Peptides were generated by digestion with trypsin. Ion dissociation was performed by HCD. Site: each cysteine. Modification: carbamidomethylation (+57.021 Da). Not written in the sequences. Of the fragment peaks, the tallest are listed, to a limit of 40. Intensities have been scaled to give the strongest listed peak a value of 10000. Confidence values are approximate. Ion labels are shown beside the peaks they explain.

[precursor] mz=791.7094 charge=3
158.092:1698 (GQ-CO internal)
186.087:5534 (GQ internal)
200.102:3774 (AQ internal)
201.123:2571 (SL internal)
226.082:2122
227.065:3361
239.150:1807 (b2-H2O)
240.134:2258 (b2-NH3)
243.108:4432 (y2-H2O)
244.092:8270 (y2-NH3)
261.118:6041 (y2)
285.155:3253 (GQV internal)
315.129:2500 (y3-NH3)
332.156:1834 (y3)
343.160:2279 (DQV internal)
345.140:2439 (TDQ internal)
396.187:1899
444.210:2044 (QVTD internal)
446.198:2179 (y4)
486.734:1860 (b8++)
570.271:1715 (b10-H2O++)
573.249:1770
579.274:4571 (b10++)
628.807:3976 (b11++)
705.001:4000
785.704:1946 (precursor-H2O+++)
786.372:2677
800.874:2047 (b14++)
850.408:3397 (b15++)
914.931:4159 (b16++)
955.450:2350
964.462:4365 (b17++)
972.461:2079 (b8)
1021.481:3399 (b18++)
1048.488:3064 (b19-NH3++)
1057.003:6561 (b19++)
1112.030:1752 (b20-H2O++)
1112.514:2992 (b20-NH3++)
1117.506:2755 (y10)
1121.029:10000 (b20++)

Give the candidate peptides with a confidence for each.
QKQEEESLGQVTDQVEVNAQN
ID confidence: 99%
Not ruled out: none in contention

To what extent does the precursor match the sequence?
The error is -1.2 ppm, given a calculated m/z of 791.7103.

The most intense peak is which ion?
mz=1121.029; ion=b20++; description=the first 20 residues (QKQEEESLGQVTDQVEVNAQ), charge 2+

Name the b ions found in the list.
b8, b10, b11, b14, b15, b16, b17, b18, b19 and b20.